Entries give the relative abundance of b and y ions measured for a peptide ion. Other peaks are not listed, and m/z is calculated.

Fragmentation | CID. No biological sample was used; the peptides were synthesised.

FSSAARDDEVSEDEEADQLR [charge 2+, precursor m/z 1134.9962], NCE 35
  393.177/1 [b4]
  416.262/45 [y3]
  464.214/1 [b5]
  531.289/4 [y4]
  583.260/1 [b11++]
  596.260/1 [y10++]
  602.326/24 [y5]
  620.315/8 [b6]
  645.794/1 [y11++]
  705.294/1 [b13++]
  710.315/1 [y12++]
  731.368/19 [y6]
  735.342/30 [b7]
  767.829/1 [y13++]
  769.816/1 [b14++]
  825.342/1 [y14++]
  834.337/2 [b15++]
  850.369/90 [b8]
  860.411/97 [y7]
  903.393/4 [y15++]
  927.369/1 [b17++]
  938.911/4 [y16++]
  974.430/6 [y17++]
  975.438/28 [y8]
  979.412/27 [b9]
  991.398/1 [b18++]
  1017.946/6 [y18++]
  1047.940/1 [b19++]
  1061.462/5 [y19++]
  1078.480/14 [b10]
  1104.480/9 [y9]
  1165.512/3 [b11]
  1191.512/24 [y10]
  1290.581/26 [y11]
  1294.555/21 [b12]
  1409.582/100 [b13]
  1419.623/56 [y12]
  1534.650/26 [y13]
  1538.624/13 [b14]
  1649.677/11 [y14]
  1667.667/15 [b15]
  1738.704/4 [b16]
  1805.778/1 [y15]
  1853.731/50 [b17]
  1876.816/1 [y16]
  1947.853/1 [y17]
  1981.789/2 [b18]

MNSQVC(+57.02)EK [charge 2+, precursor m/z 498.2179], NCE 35
  147.113/7 [y1]
  246.091/38 [b2]
  268.131/1 [y4++]
  276.155/10 [y2]
  332.160/3 [y5++]
  333.123/11 [b3]
  375.676/14 [y6++]
  432.698/13 [y7++]
  436.186/46 [y3]
  461.181/29 [b4]
  535.254/33 [y4]
  560.250/13 [b5]
  663.313/15 [y5]
  720.280/8 [b6]
  750.345/100 [y6]
  849.323/12 [b7]
  864.388/32 [y7]

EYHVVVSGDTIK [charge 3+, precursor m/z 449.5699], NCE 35
  130.602/1 [y2++]
  181.126/1 [y3++]
  215.590/1 [b3++]
  238.639/1 [y4++]
  260.197/1 [y2]
  310.666/1 [y6++]
  361.245/4 [y3]
  364.192/6 [b6++]
  407.708/2 [b7++]
  409.735/1 [y8++]
  430.172/1 [b3]
  436.219/1 [b8++]
  459.269/1 [y9++]
  476.271/5 [y4]
  493.733/1 [b9++]
  527.798/1 [y10++]
  529.241/1 [b4]
  533.293/35 [y5]
  544.256/1 [b10++]
  600.798/1 [b11++]
  609.330/1 [y11++]
  620.325/100 [y6]
  628.309/6 [b5]
  719.393/11 [y7]
  727.377/3 [b6]
  814.409/1 [b7]
  818.462/1 [y8]
  871.431/1 [b8]
  917.530/1 [y9]
  986.458/1 [b9]
  1087.505/1 [b10]

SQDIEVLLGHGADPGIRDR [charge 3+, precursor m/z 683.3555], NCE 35
  216.098/4 [b2]
  280.169/1 [y4++]
  290.146/1 [y2]
  308.680/1 [y5++]
  331.125/12 [b3]
  357.206/100 [y6++]
  444.209/5 [b4]
  446.247/2 [y3]
  450.238/3 [y8++]
  478.749/5 [y9++]
  546.788/1 [b10++]
  547.279/6 [y10++]
  559.331/5 [y4]
  573.251/6 [b5]
  575.789/18 [y11++]
  610.817/8 [b12++]
  616.353/9 [y5]
  632.331/18 [y12++]
  668.331/32 [b13++]
  672.320/20 [b6]
  713.405/43 [y6]
  716.857/4 [b14++]
  738.408/29 [y14++]
  785.404/8 [b7]
  802.929/53 [y15++]
  828.432/5 [y7]
  859.471/28 [y16++]
  879.960/3 [b17++]
  898.488/7 [b8]
  899.469/3 [y8]
  916.984/56 [y17++]
  937.474/14 [b18++]
  955.509/3 [b9]
  956.491/2 [y9]
  981.014/2 [y18++]
  1092.568/2 [b10]
  1149.590/1 [b11]
  1150.571/1 [y11]
  1220.627/2 [b12]
  1335.654/41 [b13]
  1376.739/1 [y13]
  1432.707/1 [b14]

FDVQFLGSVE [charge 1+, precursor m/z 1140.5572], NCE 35
  334.161/1 [y3]
  362.171/1 [b3]
  391.182/1 [y4]
  490.230/4 [b4]
  504.266/6 [y5]
  637.298/9 [b5]
  651.335/11 [y6]
  750.382/36 [b6]
  779.393/5 [y7]
  807.404/19 [b7]
  878.462/3 [y8]
  894.436/30 [b8]
  993.489/100 [y9]
  993.504/100 [b9]

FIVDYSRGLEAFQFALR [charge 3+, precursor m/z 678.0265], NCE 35
  261.160/7 [b2]
  288.203/4 [y2]
  317.687/1 [y5++]
  359.240/3 [y3]
  360.228/2 [b3]
  391.221/1 [y6++]
  426.740/1 [y7++]
  441.229/1 [b7++]
  469.740/1 [b8++]
  475.255/1 [b4]
  491.261/1 [y8++]
  506.309/11 [y4]
  526.282/2 [b9++]
  547.803/1 [y9++]
  576.314/1 [y10++]
  590.803/3 [b10++]
  626.322/11 [b11++]
  634.367/10 [y5]
  638.318/1 [b5]
  654.365/1 [y11++]
  699.856/7 [b12++]
  725.350/1 [b6]
  763.886/10 [b13++]
  779.412/3 [y13++]
  781.436/8 [y6]
  836.926/24 [y14++]
  837.420/24 [b14++]
  852.473/5 [y7]
  872.938/9 [b15++]
  881.452/1 [b7]
  886.460/100 [y15++]
  929.480/4 [b16++]
  938.473/1 [b8]
  943.002/2 [y16++]
  981.515/4 [y8]
  1051.557/2 [b9]
  1094.599/1 [y9]
  1151.621/1 [y10]
  1180.600/1 [b10]
  1251.637/2 [b11]
  1307.722/1 [y11]
  1398.705/1 [b12]
  1526.764/1 [b13]
  1672.844/1 [y14]

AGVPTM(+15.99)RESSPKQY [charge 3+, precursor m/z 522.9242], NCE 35
  182.081/1 [y1]
  219.621/1 [y3++]
  228.134/7 [b3]
  268.147/1 [y4++]
  310.140/1 [y2]
  311.663/1 [y5++]
  325.187/1 [b4]
  365.189/1 [b7++]
  419.701/1 [y7++]
  426.235/1 [b5]
  429.711/1 [b8++]
  438.235/1 [y3]
  473.227/1 [b9++]
  497.751/1 [y8++]
  535.287/2 [y4]
  565.269/1 [b11++]
  571.269/1 [y9++]
  573.270/1 [b6]
  621.793/1 [y10++]
  622.320/2 [y5]
  629.316/3 [b12++]
  670.319/100 [y11++]
  693.346/10 [b13++]
  709.352/1 [y6]
  719.853/2 [y12++]
  729.371/1 [b7]
  748.364/2 [y13++]
  858.414/1 [b8]
  945.446/1 [b9]
  994.495/1 [y8]
  1032.478/1 [b10]
  1257.626/1 [b12]

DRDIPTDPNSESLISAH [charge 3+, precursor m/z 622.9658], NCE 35
  194.085/1 [b3++]
  214.119/1 [y4++]
  227.114/5 [y2]
  272.135/3 [b2]
  299.153/4 [b5++]
  314.146/26 [y3]
  314.177/26 [y6++]
  349.677/1 [b6++]
  387.162/4 [b3]
  407.190/9 [b7++]
  422.214/5 [y8++]
  427.230/35 [y4]
  455.717/10 [b8++]
  479.235/4 [y9++]
  500.246/45 [b4]
  512.738/10 [b9++]
  527.762/100 [y10++]
  540.314/20 [y5]
  556.254/31 [b10++]
  585.275/37 [y11++]
  597.299/26 [b5]
  620.776/1 [b11++]
  627.346/10 [y6]
  664.292/24 [b12++]
  684.326/31 [y13++]
  698.347/16 [b6]
  720.834/30 [b13++]
  756.389/23 [y7]
  777.376/71 [b14++]
  798.381/8 [y15++]
  813.374/83 [b7]
  820.892/15 [b15++]
  843.421/14 [y8]
  856.410/19 [b16++]
  876.432/4 [y16++]
  910.427/2 [b8]
  957.464/4 [y9]
  1024.469/4 [b9]
  1054.516/7 [y10]
  1111.501/1 [b10]
  1169.543/1 [y11]
  1240.544/1 [b11]
  1270.591/1 [y12]
  1327.576/1 [b12]
  1367.644/1 [y13]
  1440.660/1 [b13]

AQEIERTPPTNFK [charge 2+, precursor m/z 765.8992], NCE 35
  294.181/15 [y2]
  329.146/15 [b3]
  352.192/1 [y6++]
  364.190/1 [b6++]
  408.224/10 [y3]
  442.230/5 [b4]
  463.241/2 [b8++]
  480.767/4 [y8++]
  509.272/4 [y4]
  511.767/3 [b9++]
  545.288/1 [y9++]
  562.291/2 [b10++]
  571.272/5 [b5]
  601.830/27 [y10++]
  606.325/18 [y5]
  619.312/16 [b11++]
  666.351/25 [y11++]
  692.846/16 [b12++]
  703.377/100 [y6]
  727.373/39 [b6]
  730.381/11 [y12++]
  804.425/25 [y7]
  828.421/96 [b7]
  925.474/7 [b8]
  960.526/37 [y8]
  1022.527/4 [b9]
  1089.569/24 [y9]
  1123.574/23 [b10]
  1202.653/14 [y10]
  1237.617/33 [b11]
  1331.695/13 [y11]
  1384.686/30 [b12]